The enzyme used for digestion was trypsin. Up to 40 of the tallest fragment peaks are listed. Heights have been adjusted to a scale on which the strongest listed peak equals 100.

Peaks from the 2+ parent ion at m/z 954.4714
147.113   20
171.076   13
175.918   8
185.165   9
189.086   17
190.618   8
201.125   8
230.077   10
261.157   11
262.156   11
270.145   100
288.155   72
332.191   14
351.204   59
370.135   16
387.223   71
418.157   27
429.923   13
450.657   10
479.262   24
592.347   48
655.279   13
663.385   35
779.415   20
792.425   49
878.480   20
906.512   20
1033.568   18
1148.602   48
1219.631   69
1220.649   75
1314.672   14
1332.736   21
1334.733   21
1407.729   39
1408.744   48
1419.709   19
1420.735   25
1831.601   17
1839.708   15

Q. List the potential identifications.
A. TSNDASLADQIEAGAIGFK - near certain

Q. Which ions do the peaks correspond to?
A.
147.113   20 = y1
171.076   13 = b2-H2O
175.918   8 = ?
185.165   9 = ?
189.086   17 = b2
190.618   8 = ?
201.125   8 = ?
230.077   10 = ?
261.157   11 = ?
262.156   11 = ?
270.145   100 = ?
288.155   72 = ?
332.191   14 = ?
351.204   59 = y3
370.135   16 = ?
387.223   71 = ?
418.157   27 = b4
429.923   13 = ?
450.657   10 = ?
479.262   24 = ?
592.347   48 = y6
655.279   13 = ?
663.385   35 = y7
779.415   20 = ?
792.425   49 = y8
878.480   20 = ?
906.512   20 = ?
1033.568   18 = y10
1148.602   48 = y11
1219.631   69 = y12
1220.649   75 = ?
1314.672   14 = ?
1332.736   21 = ?
1334.733   21 = ?
1407.729   39 = ?
1408.744   48 = ?
1419.709   19 = ?
1420.735   25 = ?
1831.601   17 = ?
1839.708   15 = ?